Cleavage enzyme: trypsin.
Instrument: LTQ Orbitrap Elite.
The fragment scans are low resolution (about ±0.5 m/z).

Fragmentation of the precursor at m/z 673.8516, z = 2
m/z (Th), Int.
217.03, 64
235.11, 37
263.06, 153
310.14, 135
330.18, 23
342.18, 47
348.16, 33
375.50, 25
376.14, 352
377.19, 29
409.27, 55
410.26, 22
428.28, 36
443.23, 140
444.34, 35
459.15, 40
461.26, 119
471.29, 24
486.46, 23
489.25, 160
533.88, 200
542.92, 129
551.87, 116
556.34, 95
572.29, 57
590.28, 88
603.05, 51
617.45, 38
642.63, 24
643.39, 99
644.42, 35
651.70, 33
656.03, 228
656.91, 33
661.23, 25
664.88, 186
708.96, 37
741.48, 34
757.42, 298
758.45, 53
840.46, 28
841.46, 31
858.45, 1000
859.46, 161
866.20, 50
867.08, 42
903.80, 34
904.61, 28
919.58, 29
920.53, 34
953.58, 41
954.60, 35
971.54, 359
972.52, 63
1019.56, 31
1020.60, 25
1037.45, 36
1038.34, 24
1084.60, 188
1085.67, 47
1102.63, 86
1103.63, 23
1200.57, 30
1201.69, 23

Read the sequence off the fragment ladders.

The precursor ion (m/z 673.8516, charge 2+) has a neutral mass of 1345.689 Da.

y series, C-terminal residue first, counted from water plus a proton (19.018):
y2 310.14: +291.12 = possibly C(+57.02) + M, or K/Q + Y
y3 409.27: +99.13 = V
y4 556.34: +147.07 = F
y5 643.39: +87.05 = S
y6 757.42: +114.03 = N
y7 858.45: +101.03 = T
y8 971.54: +113.09 = L/I
y9 1084.60: +113.06 = L/I
From the last y ion up to MH+: 262.10 = possibly D + F, or D + M(+15.99), or M + M, or V + Y

b series (read from the N-terminus; start 1.007, a proton):
b2 263.06: +262.05 = possibly D + F, or D + M(+15.99), or M + M, or V + Y
b3 376.14: +113.08 = L/I
b4 489.25: +113.11 = L/I
b5 590.28: +101.03 = T
b(n) 1037.45: +447.17 = a gap, not read here
b(n) 1200.57: +163.12 = Y
Step from the final b ion to the whole peptide (MH+ - H2O): 128.12 = K/Q

What the steps support is (262.05 Da)LLTNSFVY(K/Q); they leave the rest open. Mass does not tell L from I, so L stands for either.

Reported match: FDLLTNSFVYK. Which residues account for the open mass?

262.05 Da is FD, whose residues add up to 262.095.
Calculated mass 1345.692 Da; observed 1345.689 Da.

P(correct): 99%
Interpreted peaks: 235.11 [a(2)]; 263.06 [b(2)]; 310.14 [y(2)]; 348.16 [a(3)]; 376.14 [b(3)]; 377.19 [b(3) isotope]; 409.27 [y(3)]; 461.26 [a(4)]; 471.29 [b(4)-H2O]; 486.46 [y(8)^2]; 489.25 [b(4)]; 533.88 [y(9)-H2O^2]; 542.92 [y(9)^2]; 556.34 [y(4)]; 572.29 [b(5)-H2O]; 590.28 [b(5)]; 643.39 [y(5)]; 644.42 [y(5) isotope]; 664.88 [prec-H2O^2]; 757.42 [y(6)]; 758.45 [y(6) isotope]; 840.46 [y(7)-H2O]; 841.46 [y(7)-NH3]; 858.45 [y(7)]; 859.46 [y(7) isotope]; 920.53 [b(8)-H2O]; 953.58 [y(8)-H2O]; 971.54 [y(8)]; 972.52 [y(8) isotope]; 1019.56 [b(9)-H2O]; 1037.45 [b(9)]; 1038.34 [b(9) isotope]; 1084.60 [y(9)]; 1085.67 [y(9) isotope]; 1200.57 [b(10)]; 1201.69 [b(10) isotope]